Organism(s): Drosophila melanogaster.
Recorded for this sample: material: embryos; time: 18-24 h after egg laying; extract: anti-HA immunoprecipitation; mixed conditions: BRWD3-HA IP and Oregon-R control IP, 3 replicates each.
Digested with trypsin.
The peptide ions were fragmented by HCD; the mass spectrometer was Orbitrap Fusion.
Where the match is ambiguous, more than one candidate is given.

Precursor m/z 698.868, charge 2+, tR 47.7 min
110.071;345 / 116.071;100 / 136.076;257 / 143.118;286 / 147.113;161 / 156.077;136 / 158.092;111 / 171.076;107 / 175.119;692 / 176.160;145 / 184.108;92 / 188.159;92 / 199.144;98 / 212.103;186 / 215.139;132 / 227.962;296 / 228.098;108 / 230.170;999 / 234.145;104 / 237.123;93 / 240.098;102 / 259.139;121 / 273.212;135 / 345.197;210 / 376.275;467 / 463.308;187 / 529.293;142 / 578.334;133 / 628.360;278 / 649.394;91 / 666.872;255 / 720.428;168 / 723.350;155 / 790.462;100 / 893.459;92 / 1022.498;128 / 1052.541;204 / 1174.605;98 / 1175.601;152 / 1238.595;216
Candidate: (tmt)-DYQSVAEVTR
How sure: 99%
PTMs: a TMT 6/10/11-plex tag on the N-terminus
Calculated monoisotopic mass: 1395.7197 Da
Intensity explained: 37%
Backbone bonds with an ion: 5 of 9
Organism: Drosophila melanogaster
Observed mass: 1395.721 Da
Order not fixed by the main ion series: Y2-S4, V5-A6, V8-T9
Explained peaks:
175.119,y1
1052.541,y9
345.197,b1
723.350,b4
893.459,b6
1022.498,b7
158.092,y1-NH3
259.139,y2-NH3
136.076,immonium Y
230.170,whole tag